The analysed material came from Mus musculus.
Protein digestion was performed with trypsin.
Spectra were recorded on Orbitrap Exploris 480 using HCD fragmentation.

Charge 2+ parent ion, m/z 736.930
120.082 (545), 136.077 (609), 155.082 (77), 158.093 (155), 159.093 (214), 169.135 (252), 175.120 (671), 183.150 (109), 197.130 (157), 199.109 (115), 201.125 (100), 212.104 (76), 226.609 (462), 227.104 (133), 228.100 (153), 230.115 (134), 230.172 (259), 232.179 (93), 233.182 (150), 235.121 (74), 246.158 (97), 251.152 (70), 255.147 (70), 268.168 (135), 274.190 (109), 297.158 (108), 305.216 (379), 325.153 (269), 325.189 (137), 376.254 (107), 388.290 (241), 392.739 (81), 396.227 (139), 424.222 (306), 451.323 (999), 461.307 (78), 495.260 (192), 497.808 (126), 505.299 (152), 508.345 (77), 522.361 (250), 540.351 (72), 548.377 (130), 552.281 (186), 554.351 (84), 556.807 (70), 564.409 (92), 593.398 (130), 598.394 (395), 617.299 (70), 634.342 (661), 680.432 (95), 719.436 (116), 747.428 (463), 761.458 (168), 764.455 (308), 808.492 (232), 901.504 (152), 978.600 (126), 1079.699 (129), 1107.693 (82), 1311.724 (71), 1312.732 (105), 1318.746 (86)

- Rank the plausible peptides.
  (ac)-ANPVAGIAGSAAK(tmtpro)
Confidence in the match: very high, 99%

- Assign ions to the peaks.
  212.104 SAA-H2O internal
228.100 b2
230.115 SAA internal
268.168 PVA internal
297.158 a3
305.216 intact tag
325.153 b3
325.189 PVAG internal
396.227 a4
424.222 b4
451.323 y1
495.260 b5
522.361 y2
552.281 b6
593.398 y3
680.432 y4
719.436 y5-H2O
808.492 y6
978.600 y8

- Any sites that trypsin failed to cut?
  The peptide contains none.

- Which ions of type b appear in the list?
  b2, b3, b4, b5 and b6.

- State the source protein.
  GAS2-like protein 1 (Gas2l1, Q8JZP9), residues 2 to 14.

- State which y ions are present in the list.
  y1, y2, y3, y4, y6 and y8.